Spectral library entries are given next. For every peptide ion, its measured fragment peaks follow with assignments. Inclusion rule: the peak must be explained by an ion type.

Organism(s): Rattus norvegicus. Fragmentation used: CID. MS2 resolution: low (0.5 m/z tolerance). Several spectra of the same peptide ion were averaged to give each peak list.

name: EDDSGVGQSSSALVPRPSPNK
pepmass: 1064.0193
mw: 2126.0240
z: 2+
mass_to_charge: [762.9, 778.6, 795.5, 796.5, 884.7, 894.5, 895.6, 942.3, 999.4, 1007.7, 1031.5, 1055.2, 1078.6, 1215.3, 1332.4, 1333.4, 1339.7, 1340.7, 1524.7, 1525.8]
I: [9, 7, 100, 42, 85, 32, 13, 74, 7, 12, 9, 70, 7, 7, 15, 8, 10, 8, 9, 8]
assignment: ["y15 2+", "y7-NH3", "y7", "y7 iso1", "y18 2+", "y8", "y8 iso1", "y19 2+", "y20 2+", "y9", "b11-H2O", "prec-H2O 2+", "y10", "b13-H2O", "b14", "b14 iso1", "y13", "y13 iso1", "y15", "y15 iso1"]
Estimated confidence: 0.99